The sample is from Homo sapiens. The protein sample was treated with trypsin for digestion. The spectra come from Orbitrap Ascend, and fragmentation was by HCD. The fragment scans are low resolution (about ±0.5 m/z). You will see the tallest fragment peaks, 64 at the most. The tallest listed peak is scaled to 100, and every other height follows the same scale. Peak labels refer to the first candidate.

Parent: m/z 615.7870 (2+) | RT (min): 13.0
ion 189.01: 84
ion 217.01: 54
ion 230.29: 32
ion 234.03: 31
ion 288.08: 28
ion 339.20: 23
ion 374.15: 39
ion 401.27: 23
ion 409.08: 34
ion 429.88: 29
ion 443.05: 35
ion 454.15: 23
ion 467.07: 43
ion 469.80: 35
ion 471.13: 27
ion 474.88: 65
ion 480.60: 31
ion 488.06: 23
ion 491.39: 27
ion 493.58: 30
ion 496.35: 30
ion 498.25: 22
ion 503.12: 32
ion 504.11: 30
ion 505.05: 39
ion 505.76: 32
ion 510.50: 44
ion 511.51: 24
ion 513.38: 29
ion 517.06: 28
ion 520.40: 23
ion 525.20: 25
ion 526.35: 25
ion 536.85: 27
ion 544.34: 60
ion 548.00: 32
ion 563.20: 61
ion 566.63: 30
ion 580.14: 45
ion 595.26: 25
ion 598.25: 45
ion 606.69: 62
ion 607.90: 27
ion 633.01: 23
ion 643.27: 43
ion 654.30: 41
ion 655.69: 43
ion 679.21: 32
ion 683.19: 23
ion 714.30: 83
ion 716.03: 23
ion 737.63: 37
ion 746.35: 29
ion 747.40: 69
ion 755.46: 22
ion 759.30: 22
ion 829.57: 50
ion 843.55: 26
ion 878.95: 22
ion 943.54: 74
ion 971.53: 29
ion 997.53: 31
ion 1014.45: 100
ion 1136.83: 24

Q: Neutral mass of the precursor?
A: Applying (m/z − 1.00728) × 2 yields 1229.559 Da.

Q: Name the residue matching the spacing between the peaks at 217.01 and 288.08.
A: Between the peaks lies a gap of 71.07, matching alanine (A), for which the residue mass is 71.04.

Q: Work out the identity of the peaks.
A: y5 (544.34); y6 (643.27); y7 (714.30); y8 (829.57); y9 (943.54); y10 (1014.45); b2 (217.01); b3 (288.08); b5 (517.06); y5-H2O (526.35); a2 (189.01); precursor-H2O++ (606.69)

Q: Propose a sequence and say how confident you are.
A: SEANDAVNSSTK(+8)
Confidence: 99%
Not ruled out: -

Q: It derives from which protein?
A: Protein CASC3 (CASC3, O15234), residues 117 to 128.

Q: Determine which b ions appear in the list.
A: b2, b3 and b5.

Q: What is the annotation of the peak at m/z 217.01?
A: m/z: 217.01 | Ion: b2 | Description: the first 2 residues (SE), charge 1+